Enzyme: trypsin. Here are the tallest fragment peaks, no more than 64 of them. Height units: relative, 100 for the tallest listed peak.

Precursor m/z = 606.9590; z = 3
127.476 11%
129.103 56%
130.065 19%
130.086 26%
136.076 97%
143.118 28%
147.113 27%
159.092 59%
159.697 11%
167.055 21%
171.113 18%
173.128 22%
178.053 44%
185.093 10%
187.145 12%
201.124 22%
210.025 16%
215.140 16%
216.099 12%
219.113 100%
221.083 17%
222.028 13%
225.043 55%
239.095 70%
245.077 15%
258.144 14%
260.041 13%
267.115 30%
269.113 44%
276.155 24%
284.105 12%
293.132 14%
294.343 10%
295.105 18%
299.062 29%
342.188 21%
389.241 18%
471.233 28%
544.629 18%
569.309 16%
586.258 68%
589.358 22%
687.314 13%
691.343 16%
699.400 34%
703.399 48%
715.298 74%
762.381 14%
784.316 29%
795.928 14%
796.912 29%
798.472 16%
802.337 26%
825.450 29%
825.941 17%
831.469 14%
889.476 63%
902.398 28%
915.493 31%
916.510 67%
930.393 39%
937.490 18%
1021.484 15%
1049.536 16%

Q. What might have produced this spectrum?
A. RANEDESQWNSLLEK
P(correct): 0.99

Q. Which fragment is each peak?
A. 129.103 (y1-H2O); 130.086 (y1-NH3); 147.113 (y1); 159.092 (immonium W); 258.144 (y2-H2O); 276.155 (y2); 342.188 (b3); 389.241 (y3); 471.233 (b4); 586.258 (b5); 589.358 (y5); 703.399 (y6); 715.298 (b6); 784.316 (b7-H2O); 802.337 (b7); 889.476 (y7); 902.398 (a8); 930.393 (b8)